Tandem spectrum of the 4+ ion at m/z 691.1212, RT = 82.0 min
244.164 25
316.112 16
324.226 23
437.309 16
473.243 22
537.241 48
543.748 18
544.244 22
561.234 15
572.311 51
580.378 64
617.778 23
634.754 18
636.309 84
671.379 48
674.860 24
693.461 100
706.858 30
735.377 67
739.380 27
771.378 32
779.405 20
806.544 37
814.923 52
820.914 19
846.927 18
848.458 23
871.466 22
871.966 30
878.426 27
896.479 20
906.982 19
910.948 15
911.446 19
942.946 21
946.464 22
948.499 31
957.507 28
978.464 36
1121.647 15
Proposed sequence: AGKPLLIIAEDVEGEALATLVVNTM(+15.99)R + a sodium ion in place of a proton (+21.982 Da) (site open)
Conf.: very likely
What each peak is:
  537.241 y4
  636.309 y5
  735.377 y6
  848.458 y7
  706.858 y13++
  771.378 y14++
  820.914 y15++
  878.426 y16++
  942.946 y17++
  978.464 y18++
  580.378 b6
  693.461 b7
  806.544 b8
  1121.647 b11
  779.405 b15++
  814.923 b16++
  871.466 b17++
  906.982 b18++
  957.507 b19++
  473.243 y4-CH4SO
  572.311 y5-CH4SO
  671.379 y6-CH4SO
  674.860 y13-CH4SO++
  739.380 y14-CH4SO++
  910.948 y17-CH4SO++
  946.464 y18-CH4SO++
  948.499 b19-H2O++
  316.112 AED internal
  324.226 PLL internal
  437.309 PLLI internal
  871.966 b17++ 13C
  911.446 y17-CH4SO++ 13C

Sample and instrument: The peptides come from proteins digested with trypsin. Spectra were acquired by HCD fragmentation; the instrument was Orbitrap Fusion Lumos.